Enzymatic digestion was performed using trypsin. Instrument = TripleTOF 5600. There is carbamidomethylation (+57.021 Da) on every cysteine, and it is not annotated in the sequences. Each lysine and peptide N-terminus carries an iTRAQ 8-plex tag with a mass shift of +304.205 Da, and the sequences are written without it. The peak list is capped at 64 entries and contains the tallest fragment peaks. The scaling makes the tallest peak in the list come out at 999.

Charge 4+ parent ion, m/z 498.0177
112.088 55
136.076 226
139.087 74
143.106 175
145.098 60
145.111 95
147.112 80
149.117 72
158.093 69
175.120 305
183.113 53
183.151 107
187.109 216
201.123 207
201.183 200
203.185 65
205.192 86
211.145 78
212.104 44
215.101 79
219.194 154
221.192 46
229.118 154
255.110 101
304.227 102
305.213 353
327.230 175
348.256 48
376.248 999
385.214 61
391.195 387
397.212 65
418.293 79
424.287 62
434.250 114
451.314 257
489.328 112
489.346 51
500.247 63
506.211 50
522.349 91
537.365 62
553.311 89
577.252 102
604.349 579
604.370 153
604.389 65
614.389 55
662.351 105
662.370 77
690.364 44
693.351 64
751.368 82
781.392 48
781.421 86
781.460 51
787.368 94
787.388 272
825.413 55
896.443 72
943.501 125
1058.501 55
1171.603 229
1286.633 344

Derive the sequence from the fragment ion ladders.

Precursor m/z 498.0177, charge 4+, neutral mass 1988.042 Da.

Beginning at water plus a proton (19.018), read the y ions from the C-terminus:
y1 175.120: +156.102 = R
y3 391.195: +216.075 = a gap (could be D + T, or E + S, in either order)
y4 506.211: +115.016 = D
y5 577.252: +71.041 = A
y7 787.388: +210.136 = a gap (could be L/I + P, in either order)
y8 943.501: +156.113 = R
y10 1171.603: +228.102 = a gap (could be D + L/I, or E + V, or M + P, or N + N, in either order)
y11 1286.633: +115.030 = D
Step from the last y ion to MH+: 702.42 = a gap of unknown composition

b series from the N-terminal end, starting value H+ (1.007):
b1 376.248: +375.241 = A with the terminal +304.21
b2 489.328: +113.080 = L/I
b3 604.370: +115.042 = D

b 604.370 plus y 1286.633 differs from the neutral mass plus two protons by 99.05 = V

From these steps alone: ALDVD[228.102 Da]R[210.136 Da]AD[216.075 Da]R. Any L could be I.

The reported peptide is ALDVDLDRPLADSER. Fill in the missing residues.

LD accounts for the 228.102 gap (calc. 228.111).
PL accounts for the 210.136 gap (calc. 210.137).
SE accounts for the 216.075 gap (calc. 216.075).
Calculated mass 1988.048 Da; observed 1988.042 Da.

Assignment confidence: 99%
Peak labels: 376.248 -> b1, 391.195 -> y3, 305.213 -> whole tag, 1286.633 -> y11, 175.120 -> y1, 787.388 -> y7, 1171.603 -> y10, 604.370 -> b3, 943.501 -> y8, 489.328 -> b2, 577.252 -> y5, 158.093 -> y1-NH3, 693.351 -> y12²⁺, 500.247 -> DLDR internal, 112.088 -> imm. R-NH3, 506.211 -> y4, 348.256 -> a1